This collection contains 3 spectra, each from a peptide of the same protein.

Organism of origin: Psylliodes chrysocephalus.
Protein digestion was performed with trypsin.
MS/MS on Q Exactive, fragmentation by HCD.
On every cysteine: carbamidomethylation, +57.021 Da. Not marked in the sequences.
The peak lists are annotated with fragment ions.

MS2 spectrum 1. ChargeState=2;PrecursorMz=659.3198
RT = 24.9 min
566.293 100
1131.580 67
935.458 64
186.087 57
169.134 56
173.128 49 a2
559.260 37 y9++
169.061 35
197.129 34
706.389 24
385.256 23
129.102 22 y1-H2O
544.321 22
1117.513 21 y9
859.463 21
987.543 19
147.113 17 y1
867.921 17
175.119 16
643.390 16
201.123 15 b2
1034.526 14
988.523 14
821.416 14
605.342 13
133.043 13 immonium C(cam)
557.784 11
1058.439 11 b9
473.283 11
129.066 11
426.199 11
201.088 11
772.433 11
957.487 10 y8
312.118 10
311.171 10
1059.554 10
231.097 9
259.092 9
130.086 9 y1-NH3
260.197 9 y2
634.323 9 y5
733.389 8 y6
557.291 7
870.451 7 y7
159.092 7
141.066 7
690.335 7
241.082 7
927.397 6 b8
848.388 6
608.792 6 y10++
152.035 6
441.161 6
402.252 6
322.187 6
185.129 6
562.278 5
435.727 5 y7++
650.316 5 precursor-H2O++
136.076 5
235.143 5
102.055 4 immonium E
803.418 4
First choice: TVCSHVENMLK
Estimated confidence: 0.99
Apparently also in the isolation window: GQPVNDTGYPIR (2+, m/z 658.83): y1 175.12, b2 186.09, y3 385.26, y5 605.34, y6 706.39, y7 821.42, y8 935.46, y9 1034.53, y10 1131.58

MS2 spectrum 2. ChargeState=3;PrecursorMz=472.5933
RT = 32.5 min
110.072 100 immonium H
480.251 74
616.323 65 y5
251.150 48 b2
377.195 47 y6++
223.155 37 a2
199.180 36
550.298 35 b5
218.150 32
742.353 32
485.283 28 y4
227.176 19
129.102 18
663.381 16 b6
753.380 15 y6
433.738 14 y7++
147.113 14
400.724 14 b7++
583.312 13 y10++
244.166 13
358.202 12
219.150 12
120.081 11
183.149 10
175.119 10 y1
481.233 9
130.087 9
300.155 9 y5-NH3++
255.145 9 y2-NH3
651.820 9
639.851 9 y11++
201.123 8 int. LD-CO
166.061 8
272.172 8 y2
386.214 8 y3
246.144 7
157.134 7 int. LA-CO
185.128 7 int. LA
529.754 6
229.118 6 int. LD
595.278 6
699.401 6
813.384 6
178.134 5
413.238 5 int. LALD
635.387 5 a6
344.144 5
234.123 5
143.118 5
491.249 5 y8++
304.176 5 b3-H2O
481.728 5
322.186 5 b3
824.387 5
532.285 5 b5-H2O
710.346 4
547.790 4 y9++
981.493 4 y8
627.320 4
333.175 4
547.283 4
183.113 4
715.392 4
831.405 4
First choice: HLALDIHMVNPR
Estimated confidence: 0.99

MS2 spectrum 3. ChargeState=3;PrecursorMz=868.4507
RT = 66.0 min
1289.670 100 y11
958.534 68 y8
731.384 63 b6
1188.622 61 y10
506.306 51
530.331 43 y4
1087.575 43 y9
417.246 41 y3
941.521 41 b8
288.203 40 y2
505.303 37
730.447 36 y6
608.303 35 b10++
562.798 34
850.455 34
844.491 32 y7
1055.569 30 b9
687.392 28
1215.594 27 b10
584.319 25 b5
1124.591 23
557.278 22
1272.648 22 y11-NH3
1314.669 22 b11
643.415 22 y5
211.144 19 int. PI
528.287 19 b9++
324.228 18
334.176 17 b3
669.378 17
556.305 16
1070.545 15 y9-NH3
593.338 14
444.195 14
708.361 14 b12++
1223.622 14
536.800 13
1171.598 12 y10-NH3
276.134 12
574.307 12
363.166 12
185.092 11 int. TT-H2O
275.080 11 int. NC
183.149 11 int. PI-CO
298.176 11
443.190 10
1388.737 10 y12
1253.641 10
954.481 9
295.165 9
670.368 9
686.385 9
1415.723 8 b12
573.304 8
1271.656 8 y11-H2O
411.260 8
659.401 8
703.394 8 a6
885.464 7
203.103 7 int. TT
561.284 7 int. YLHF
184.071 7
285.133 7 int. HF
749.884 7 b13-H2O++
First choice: AVYLHFPINCVTTENNSIIEIR
Estimated confidence: 0.99

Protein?
Large ribosomal subunit protein uL6 (PSYICH_LOCUS4786, A0A9P0CHS1).

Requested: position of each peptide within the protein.
HLALDIHMVNPR (40-51), TVCSHVENMLK (70-80), AVYLHFPINCVTTENNSIIEIR (92-113).

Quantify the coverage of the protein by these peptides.
Coverage by residue: 45 of 188 (24%).